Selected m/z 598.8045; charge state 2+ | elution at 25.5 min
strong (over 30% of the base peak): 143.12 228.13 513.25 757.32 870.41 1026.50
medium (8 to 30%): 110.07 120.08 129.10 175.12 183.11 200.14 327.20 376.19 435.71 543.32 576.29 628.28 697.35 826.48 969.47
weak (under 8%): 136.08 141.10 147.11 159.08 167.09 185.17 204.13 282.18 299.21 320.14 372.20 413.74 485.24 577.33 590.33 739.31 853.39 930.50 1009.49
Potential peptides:
1) [Carbamidomethyl]-LGVIEDHSNR, fairly confident, 85%
Mods: carbamidomethylation on the N-terminus
Elemental formula: C49H81N17O18
Monoisotopic mass: 1195.5945 Da
Precursor mass error: -0.1 ppm
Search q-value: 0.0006
Measured neutral mass: 1195.594 Da
Annotated peaks: 110.07 = H immonium, 143.12 = a1, 175.12 = y1, 200.14 = a2, 228.13 = b2, 299.21 = a3, 327.20 = b3, 376.19 = y3, 435.71 = y7++, 485.24 = y8++, 513.25 = y4, 628.28 = y5, 739.31 = y6-H2O, 757.32 = y6, 870.41 = y7, 969.47 = y8, 1026.50 = y9

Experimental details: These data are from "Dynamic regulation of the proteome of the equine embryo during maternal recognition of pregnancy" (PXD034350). Taxon: Equus caballus. Sample details: material: embryo (conceptus). The protease here was trypsin. Fragment spectra were generated by HCD and measured on Q Exactive HF.